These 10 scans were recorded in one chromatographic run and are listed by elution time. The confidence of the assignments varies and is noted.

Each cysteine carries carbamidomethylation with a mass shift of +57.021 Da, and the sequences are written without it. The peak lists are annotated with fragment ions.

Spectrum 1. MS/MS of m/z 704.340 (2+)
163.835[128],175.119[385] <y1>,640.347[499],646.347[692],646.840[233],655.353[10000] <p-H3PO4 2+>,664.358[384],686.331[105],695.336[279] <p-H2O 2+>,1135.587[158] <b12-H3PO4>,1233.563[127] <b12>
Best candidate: PGST[Phospho]PSRPSSAKR [0.10]; PGSTPSRPSS[Phospho]AKR [0.10]; PGS[Phospho]TPSRPSSAKR [0.10]; PGSTPSRPS[Phospho]SAKR [0.10]

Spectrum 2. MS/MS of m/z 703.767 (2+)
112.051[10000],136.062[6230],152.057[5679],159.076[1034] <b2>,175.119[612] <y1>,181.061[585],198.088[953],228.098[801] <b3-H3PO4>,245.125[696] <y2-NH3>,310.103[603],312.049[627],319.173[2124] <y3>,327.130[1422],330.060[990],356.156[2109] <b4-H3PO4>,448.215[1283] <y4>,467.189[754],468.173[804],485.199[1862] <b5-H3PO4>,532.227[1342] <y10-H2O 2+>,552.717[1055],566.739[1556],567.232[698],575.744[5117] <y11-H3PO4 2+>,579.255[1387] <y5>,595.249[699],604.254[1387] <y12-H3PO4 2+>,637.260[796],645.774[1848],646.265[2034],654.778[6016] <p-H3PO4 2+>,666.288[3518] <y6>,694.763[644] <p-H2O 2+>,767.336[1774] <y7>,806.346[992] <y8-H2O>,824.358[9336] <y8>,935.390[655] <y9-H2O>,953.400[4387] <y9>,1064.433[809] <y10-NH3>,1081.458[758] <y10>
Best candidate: TGS[Phospho]QEGTSMEGSR [0.99]

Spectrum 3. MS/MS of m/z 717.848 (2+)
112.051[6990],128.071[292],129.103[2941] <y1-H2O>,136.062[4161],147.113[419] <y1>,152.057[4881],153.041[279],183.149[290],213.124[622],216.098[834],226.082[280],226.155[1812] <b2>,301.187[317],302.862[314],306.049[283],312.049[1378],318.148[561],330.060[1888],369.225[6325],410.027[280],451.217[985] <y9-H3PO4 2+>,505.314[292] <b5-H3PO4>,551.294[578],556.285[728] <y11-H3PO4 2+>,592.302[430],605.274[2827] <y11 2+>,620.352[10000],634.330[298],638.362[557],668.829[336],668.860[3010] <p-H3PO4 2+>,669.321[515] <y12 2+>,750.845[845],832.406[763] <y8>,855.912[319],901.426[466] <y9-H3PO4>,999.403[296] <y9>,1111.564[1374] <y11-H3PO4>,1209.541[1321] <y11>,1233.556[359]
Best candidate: PKPLS[Phospho]PTAEESAK [0.90]
Cleavage: one end was not made by the enzyme

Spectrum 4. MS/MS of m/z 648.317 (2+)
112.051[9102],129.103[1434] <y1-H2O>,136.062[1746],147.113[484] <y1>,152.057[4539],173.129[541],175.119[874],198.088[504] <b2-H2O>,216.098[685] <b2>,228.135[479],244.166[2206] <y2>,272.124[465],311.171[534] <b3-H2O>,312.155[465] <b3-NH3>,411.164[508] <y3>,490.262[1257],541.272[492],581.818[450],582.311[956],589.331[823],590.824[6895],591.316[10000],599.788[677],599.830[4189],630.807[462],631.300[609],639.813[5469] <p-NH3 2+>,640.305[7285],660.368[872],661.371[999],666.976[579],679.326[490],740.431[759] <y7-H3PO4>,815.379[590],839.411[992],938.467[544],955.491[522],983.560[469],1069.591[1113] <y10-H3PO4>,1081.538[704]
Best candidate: QSLEGEKLS[Phospho]PK [0.90]
Cleavage: one end was not made by the enzyme

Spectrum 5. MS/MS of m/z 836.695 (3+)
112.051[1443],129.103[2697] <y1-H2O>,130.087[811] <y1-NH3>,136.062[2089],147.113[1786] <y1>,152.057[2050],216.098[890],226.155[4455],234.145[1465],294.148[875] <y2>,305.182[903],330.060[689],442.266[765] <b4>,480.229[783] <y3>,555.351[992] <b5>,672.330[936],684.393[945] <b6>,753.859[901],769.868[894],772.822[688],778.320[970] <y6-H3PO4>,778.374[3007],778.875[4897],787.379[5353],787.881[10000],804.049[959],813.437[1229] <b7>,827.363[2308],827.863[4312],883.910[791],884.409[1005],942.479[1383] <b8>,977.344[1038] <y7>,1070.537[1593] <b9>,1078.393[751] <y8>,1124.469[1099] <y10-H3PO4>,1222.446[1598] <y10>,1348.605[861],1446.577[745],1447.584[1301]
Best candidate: KIAELEEEQSQGSTTNS[Phospho]DWM[Oxidation]K selected as M+1 [0.90]

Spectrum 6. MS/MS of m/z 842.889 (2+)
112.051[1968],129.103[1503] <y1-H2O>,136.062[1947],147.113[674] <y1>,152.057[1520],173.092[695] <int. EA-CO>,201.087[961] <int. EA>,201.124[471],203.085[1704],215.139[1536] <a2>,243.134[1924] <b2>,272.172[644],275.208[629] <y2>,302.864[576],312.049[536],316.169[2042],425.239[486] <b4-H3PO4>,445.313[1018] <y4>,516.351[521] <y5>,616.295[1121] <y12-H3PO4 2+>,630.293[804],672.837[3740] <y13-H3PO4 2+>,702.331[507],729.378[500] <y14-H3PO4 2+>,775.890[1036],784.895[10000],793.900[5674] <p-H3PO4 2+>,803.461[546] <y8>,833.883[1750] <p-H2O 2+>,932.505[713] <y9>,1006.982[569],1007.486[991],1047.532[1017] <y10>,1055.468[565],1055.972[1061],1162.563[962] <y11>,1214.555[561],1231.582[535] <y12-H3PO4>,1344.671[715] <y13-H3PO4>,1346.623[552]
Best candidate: ELLS[Phospho]N[Deamidated]DESEAAGLKK [0.90]

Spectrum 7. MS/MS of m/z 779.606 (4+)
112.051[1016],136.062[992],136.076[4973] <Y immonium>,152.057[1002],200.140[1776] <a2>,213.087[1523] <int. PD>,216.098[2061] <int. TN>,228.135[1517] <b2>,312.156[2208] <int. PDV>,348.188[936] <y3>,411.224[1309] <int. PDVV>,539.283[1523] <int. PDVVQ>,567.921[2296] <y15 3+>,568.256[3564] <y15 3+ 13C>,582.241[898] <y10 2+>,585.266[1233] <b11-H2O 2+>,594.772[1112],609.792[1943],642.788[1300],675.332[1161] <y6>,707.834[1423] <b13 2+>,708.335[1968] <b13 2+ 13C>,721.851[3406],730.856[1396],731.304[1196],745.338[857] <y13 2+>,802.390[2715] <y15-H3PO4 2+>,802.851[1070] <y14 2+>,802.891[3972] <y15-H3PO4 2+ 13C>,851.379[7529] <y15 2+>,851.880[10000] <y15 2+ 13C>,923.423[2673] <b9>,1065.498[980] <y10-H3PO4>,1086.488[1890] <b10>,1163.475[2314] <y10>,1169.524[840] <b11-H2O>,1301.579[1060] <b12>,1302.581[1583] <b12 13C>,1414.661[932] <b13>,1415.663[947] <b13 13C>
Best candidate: NLLHADSN[Deamidated]GYTNLPDVVQPSHS[Phospho]PTENSK [0.90]

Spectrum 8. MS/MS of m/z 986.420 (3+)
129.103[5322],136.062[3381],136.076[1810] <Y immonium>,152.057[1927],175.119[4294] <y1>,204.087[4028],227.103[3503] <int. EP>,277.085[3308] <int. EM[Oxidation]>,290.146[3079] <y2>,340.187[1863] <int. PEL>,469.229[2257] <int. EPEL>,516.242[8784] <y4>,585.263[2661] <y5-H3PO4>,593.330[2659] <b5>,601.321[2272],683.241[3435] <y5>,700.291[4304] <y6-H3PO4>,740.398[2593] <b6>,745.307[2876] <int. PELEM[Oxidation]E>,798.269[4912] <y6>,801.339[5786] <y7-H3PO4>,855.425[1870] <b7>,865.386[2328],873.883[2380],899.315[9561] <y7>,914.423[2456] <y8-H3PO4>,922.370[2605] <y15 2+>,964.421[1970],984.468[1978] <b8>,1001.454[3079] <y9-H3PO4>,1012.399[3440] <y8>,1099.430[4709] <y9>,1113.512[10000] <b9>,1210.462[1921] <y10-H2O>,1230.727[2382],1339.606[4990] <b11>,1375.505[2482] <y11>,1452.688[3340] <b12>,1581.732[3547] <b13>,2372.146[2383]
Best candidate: KTSLYFDEEPELEM[Oxidation]ESLTDS[Phospho]PEDR selected as M+1 [0.99]

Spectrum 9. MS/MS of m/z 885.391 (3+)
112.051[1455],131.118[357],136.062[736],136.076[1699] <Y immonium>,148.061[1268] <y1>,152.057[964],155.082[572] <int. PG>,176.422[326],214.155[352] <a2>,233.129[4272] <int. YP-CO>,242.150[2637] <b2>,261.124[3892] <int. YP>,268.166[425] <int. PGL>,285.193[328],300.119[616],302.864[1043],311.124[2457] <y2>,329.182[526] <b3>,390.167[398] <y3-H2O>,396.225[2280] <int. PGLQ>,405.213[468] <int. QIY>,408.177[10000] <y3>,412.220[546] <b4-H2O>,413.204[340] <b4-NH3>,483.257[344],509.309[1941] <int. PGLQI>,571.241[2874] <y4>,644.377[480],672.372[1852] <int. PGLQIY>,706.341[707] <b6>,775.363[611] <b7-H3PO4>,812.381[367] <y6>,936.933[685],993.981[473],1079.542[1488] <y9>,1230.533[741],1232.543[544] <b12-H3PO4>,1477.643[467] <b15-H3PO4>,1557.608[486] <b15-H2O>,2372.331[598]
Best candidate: LQSTEFS[Phospho]PSGSETGSPGLQIYPYE [0.55]; LQSTEFSPSGS[Phospho]ETGSPGLQIYPYE [0.10]; LQSTEFSPS[Phospho]GSETGSPGLQIYPYE [0.10]; LQSTEFSPSGSETGS[Phospho]PGLQIYPYE [0.10]

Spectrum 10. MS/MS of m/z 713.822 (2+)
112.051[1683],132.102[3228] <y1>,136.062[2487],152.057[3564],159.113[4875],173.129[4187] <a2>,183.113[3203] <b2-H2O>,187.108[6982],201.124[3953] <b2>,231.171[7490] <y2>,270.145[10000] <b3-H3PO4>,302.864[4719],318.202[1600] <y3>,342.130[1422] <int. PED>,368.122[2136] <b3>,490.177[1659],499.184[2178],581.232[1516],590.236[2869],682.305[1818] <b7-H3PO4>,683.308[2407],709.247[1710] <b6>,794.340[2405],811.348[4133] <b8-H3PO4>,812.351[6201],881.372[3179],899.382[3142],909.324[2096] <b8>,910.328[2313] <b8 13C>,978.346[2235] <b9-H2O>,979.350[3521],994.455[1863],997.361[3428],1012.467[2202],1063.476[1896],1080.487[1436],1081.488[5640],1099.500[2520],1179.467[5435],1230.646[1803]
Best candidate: SLS[Phospho]PEDAESLSVL [0.98]
Cleavage: one end was not made by the enzyme

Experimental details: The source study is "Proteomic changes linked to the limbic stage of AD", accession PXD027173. Sample species: Homo sapiens. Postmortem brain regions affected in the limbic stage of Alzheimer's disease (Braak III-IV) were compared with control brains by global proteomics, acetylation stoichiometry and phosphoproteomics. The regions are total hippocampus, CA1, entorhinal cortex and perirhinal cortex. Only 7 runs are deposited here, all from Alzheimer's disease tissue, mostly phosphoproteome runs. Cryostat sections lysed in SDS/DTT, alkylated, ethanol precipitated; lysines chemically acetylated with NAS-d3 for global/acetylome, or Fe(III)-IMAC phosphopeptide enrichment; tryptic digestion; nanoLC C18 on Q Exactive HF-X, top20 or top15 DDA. Sample conditions: material: brain tissue, entorhinal cortex; clinical group: Alzheimer's disease (Braak stage III-IV); extract: Fe(III)-IMAC phosphopeptide enrichment. Enzyme: trypsin. Fragmentation was done with HCD.